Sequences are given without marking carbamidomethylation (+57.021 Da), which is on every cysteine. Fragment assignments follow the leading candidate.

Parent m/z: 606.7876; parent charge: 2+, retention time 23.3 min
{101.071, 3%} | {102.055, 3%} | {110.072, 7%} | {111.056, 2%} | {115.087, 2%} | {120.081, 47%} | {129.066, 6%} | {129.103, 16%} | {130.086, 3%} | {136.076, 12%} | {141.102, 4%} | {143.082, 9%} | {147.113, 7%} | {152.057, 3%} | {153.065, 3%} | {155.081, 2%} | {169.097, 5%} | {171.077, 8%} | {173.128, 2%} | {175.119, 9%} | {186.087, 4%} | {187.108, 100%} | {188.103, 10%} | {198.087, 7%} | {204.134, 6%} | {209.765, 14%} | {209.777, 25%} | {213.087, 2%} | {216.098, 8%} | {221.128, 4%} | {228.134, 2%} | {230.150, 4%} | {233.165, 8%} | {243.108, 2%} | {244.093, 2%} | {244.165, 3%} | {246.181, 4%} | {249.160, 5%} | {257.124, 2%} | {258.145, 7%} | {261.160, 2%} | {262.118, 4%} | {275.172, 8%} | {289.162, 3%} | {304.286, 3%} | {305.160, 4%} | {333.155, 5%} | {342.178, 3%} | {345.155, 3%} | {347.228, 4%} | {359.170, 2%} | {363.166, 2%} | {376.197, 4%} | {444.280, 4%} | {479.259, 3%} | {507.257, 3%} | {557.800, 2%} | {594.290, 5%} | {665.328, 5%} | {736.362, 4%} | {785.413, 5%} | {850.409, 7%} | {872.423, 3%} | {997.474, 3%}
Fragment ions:
m/z 147.11: y1 +K
m/z 246.18: y2 +V
m/z 347.23: y3 +T
m/z 507.26: y4 +C
m/z 594.29: y5 +S
m/z 665.33: y6 +A
m/z 736.36: y7 +A
m/z 850.41: y8 +N
m/z 997.47: y9 +F
m/z 216.10: b2 +NT
m/z 363.17: b3 +F
m/z 129.10: y1-H2O
m/z 130.09: y1-NH3
m/z 198.09: b2-H2O
m/z 345.16: b3-H2O
m/z 188.10: a2
m/z 257.12: int(NAA)
m/z 333.16: int(FNA)
m/z 120.08: immonium F
Sequence: NTFNAASCTVK
Assignment confidence: 0.99
Modifications: only the fixed ones; Molecular formula: C50H81N15O18S; Backbone bonds with an ion: 9 of 10; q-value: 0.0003

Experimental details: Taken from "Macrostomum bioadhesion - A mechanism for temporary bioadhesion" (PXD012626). The analysed material came from Macrostomum lignano. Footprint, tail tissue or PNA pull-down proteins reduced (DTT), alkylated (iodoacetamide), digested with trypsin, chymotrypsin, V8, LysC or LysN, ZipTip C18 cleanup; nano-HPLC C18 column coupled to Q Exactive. Sample conditions: strain: DV1. Digest: trypsin. The instrument in this experiment was Q Exactive; ions were fragmented by HCD.